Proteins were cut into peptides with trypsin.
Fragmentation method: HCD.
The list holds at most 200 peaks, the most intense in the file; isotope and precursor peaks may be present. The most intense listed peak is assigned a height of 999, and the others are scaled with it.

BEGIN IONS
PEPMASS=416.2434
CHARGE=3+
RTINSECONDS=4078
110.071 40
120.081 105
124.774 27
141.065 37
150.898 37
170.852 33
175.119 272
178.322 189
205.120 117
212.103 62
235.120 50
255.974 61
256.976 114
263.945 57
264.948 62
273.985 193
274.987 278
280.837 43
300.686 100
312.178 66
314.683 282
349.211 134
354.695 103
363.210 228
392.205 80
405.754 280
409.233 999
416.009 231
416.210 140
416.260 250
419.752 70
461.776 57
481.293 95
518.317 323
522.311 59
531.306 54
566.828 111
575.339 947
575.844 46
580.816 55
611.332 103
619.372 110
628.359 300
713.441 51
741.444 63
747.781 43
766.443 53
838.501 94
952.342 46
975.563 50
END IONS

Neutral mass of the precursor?
1245.708 Da, found by subtracting 1.00728 from the m/z and multiplying the difference by 3.

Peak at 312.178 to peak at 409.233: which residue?
The step is 97.055; proline (P) has residue mass 97.053 and matches it.

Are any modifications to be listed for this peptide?
Modifications to report: none.

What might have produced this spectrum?
1. PNLRFPLPHR (confidence 99%)

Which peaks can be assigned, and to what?
409.233: y(3); 575.339: y(9)++; 518.317: y(8)++; 628.359: b(5); 314.683: b(5)++; 175.119: y(1); 363.210: b(6)++; 205.120: y(3)++; 566.828: y(9)-NH3++; 619.372: y(5); 120.081: Imm-F; 354.695: b(6)-NH3++; 611.332: b(5)-NH3; 481.293: b(4); 838.501: b(7); 392.205: y(3)-NH3; 419.752: b(7)++; 312.178: y(2); 212.103: b(2); 522.311: y(4); 461.776: y(7)++; 531.306: int(NLRF); 766.443: y(6); 235.120: int(PH); 575.844: y(9)++ 13C; 110.071: Imm-H

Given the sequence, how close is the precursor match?
Calc. m/z 416.2438, error -0.9 ppm.

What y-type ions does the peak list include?
y1, y2, y3, y4, y5, y6, y7, y8 and y9.